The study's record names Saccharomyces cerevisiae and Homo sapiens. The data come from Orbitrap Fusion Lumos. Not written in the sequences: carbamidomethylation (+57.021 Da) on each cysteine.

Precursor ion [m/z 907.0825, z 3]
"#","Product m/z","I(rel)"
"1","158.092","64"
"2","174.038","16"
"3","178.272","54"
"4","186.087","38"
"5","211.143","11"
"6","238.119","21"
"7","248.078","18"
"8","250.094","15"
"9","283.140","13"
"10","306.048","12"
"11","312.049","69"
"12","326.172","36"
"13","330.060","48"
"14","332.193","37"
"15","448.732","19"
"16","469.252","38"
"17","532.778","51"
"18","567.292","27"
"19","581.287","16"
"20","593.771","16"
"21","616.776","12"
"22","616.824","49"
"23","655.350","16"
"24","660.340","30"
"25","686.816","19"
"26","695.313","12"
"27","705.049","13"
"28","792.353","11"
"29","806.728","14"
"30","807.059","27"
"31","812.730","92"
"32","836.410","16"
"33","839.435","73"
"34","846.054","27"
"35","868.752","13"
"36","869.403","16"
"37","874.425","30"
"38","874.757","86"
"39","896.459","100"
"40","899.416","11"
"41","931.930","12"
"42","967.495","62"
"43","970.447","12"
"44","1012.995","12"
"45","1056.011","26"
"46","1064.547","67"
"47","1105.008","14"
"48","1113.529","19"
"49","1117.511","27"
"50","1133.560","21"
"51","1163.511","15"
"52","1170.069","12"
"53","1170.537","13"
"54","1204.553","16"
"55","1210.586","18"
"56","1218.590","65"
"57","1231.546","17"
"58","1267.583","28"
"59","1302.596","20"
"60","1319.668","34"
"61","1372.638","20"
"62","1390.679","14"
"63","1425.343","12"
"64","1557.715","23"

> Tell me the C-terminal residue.
Lysine, K.

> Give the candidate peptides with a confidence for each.
NAPLDSKDENFASVS[Phospho]PAGPSSVHNAK
Confidence: confident, 98%

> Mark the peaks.
y9	896.459
p-H3PO4+++ isotope	874.757
y8	839.435
y11	1064.547
y24-H3PO4++	1218.590
a2	158.092
y10	967.495
y11++	532.778
y13-H3PO4++	616.824
y4	469.252
b2	186.087
y3	332.193
internal PLD	326.172
y14-H3PO4	1319.668
y14-H3PO4++	660.340
p-H3PO4+++	874.425
y24++	1267.583
y12-H3PO4++	567.292
y21-H3PO4++	1056.011
b15-H3PO4	1557.715
y12-H3PO4	1133.560
b12	1302.596
y9++	448.732
y22-H3PO4++	1113.529
y6	655.350
y21++	1105.008
b3	283.140
b9	970.447
b13++	695.313
y23-H3PO4++	1170.069
internal PL	211.143

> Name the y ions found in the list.
y3, y4, y6, y8, y9, y10, y11, y21 and y24.

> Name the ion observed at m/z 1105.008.
m/z 1105.008 is y21++: the last 21 residues (SKDENFASVSPAGPSSVHNAK), charge 2+.